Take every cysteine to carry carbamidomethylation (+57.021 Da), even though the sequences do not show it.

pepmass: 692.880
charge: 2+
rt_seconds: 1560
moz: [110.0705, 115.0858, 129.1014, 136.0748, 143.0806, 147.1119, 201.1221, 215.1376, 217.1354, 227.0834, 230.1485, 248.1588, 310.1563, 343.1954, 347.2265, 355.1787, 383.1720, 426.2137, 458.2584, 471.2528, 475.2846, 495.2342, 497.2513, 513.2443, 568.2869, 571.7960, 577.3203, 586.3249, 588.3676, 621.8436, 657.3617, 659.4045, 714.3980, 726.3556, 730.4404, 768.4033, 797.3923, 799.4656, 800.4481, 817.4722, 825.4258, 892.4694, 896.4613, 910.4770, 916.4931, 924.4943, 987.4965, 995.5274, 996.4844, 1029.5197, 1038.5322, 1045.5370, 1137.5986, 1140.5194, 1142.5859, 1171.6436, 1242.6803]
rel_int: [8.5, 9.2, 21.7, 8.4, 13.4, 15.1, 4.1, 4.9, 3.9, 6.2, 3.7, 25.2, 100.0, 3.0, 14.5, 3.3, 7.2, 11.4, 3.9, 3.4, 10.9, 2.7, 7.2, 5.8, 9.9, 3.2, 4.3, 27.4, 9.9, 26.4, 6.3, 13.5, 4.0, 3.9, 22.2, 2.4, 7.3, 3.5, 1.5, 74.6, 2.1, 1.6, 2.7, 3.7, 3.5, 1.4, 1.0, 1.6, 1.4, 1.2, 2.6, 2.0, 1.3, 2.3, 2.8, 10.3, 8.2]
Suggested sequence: AAAK[+226.0776]SAALQVTK
Confidence: 90%
Modified residues: biotinylation on K4
Elemental formula: C60H105N17O18S
Intensity explained: 69%
Bond coverage: 11 of 11
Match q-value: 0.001
Protein: Proline-rich protein PRCC (PRCC, Q92733)
Organism: Homo sapiens
Order taken from the database: none
Peak annotations: 817.4722 y8, 586.3249 y9^2, 621.8436 y10^2, 248.1588 y2, 730.4404 y7, 129.1014 y1-H2O, 147.1119 y1, 347.2265 y3, 659.4045 y6, 143.0806 b2, 426.2137 int(AK[+226.0776]), 475.2846 y4, 1171.6436 y9, 568.2869 b4, 588.3676 y5, 115.0858 a2, 1242.6803 y10, 797.3923 b7, 497.2513 int(AAK[+226.0776]), 657.3617 y11^2, 513.2443 int(AK[+226.0776]S), 577.3203 y9-H2O^2, 201.1221 int(VT), 458.2584 y4-NH3, 726.3556 b6, 230.1485 y2-H2O, 910.4770 b8, 799.4656 y8-H2O, 343.1954 int(SAAL), 495.2342 int(AK[+226.0776]S-H2O), 1038.5322 b9, 892.4694 b8-H2O, 800.4481 y8-NH3, 1137.5986 b10

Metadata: The sample was prepared from Homo sapiens. The protease here was trypsin. Method used for fragmentation: HCD.